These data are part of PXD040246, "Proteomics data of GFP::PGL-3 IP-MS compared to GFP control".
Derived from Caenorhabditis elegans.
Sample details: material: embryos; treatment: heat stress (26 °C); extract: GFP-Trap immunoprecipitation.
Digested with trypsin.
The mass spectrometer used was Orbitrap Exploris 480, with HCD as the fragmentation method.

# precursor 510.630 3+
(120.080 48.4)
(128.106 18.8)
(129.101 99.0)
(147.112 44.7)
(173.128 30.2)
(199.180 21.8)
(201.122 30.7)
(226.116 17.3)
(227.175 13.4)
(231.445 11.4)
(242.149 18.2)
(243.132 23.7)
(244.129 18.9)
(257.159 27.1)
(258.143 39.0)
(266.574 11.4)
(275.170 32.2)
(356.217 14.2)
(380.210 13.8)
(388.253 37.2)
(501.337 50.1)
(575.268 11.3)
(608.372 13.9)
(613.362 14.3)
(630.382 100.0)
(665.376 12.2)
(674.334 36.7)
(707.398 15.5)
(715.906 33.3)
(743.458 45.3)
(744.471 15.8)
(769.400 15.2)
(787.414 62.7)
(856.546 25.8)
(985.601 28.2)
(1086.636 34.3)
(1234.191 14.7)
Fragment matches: y1 147.112, y2 275.170, y3 388.253, y4 501.337, y5 630.382, y6 743.458, y7 856.546, y9 1086.636, y11^2 665.376, y12^2 715.906, b2 201.122, b6 674.334, b7 787.414, y1-H2O 129.101, y2-H2O 257.159, y2-NH3 258.143, y12-NH3^2 707.398, b7-H2O 769.400, a2 173.128, internal-LI-CO 199.180, internal-LI 227.175, internal-LQ 242.149, internal-EL 243.132, internal-DK 244.129, internal-ELI 356.217
Putative IDs: {"VTDKTELIELLQK": "confident"}
Chemical formula: C68H120N16O23 | Monoisotopic mass: 1528.8712 Da | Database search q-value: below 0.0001 | Protein: Chromo domain-containing protein cec-3 (cec-3, P45968) | Protein positions: 78-90 | Neutral mass: 1528.868 Da | Order taken from the database: D3-K4, T5-E6